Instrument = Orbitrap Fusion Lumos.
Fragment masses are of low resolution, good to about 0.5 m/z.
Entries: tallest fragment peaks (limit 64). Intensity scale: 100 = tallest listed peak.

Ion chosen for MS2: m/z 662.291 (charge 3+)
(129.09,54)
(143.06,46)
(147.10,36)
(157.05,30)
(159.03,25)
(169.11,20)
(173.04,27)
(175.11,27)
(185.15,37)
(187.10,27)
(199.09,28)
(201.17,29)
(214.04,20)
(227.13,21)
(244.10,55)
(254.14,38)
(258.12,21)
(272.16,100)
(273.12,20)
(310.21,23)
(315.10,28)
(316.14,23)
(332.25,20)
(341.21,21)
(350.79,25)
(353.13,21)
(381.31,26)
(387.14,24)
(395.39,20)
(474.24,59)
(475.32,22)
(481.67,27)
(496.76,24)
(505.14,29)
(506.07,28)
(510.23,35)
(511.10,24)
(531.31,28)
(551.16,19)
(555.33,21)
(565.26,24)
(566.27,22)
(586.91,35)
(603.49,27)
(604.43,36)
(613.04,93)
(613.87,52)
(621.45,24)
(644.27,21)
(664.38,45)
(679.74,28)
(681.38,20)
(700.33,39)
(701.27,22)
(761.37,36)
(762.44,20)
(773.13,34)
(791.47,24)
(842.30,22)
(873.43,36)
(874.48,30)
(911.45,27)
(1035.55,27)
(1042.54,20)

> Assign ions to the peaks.
b2 = 143.06, y1-18 = 157.05, imm. W = 159.03, y1 = 175.11, b3 = 214.04, y2-18 = 254.14, y2 = 272.16, y3-98 = 341.21, y6^2+ = 381.31, y8^2+ or y12^3+ = 510.23, y10-98^2+ = 586.91, b11^2+ = 613.04, y5 = 664.38, y6 = 761.37, y6 iso1 = 762.44, y7-98 = 791.47, y9-98 = 1035.55

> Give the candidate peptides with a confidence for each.
AAAEDAWHDEKPPQS(ph)PR
Probability correct: 0.99

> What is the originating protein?
Testis-specific Y-encoded-like protein 5 (Tspyl5, Q69ZB3), residues 27 to 43.